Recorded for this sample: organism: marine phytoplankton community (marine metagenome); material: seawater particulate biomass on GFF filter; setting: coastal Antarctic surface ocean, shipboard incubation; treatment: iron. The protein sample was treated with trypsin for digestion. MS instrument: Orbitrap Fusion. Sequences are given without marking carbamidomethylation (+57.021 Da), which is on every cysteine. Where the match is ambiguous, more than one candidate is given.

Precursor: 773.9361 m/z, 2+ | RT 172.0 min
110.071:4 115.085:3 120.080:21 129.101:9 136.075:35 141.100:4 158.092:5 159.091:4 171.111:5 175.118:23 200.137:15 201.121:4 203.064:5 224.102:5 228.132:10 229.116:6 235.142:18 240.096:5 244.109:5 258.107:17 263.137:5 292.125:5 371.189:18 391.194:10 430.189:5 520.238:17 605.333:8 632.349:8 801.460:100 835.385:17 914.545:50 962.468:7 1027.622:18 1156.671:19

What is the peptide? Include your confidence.
VYQEIIPVSMLVR
Estimated probability: 99%

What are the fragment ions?
175.118 [y1 +R], 605.333 [y5], 801.460 [y7 +PV], 914.545 [y8 +I], 1027.622 [y9 +I], 1156.671 [y10 +E], 263.137 [b2 +VY], 391.194 [b3 +Q], 520.238 [b4 +E], 158.092 [y1-NH3], 235.142 [a2], 240.096 [int. QE-H2O], 258.107 [int. QE], 292.125 [int. YQ], 371.189 [int. QEI], 136.075 [imm. Y]

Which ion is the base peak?
The peak at m/z 801.460 comes from y7, that is, the last 7 residues (PVSMLVR), charge 1+.

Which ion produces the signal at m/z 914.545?
The peak at m/z 914.545 is the ion y8, which here means the last 8 residues (IPVSMLVR), charge 1+.

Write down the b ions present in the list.
b2, b3 and b4.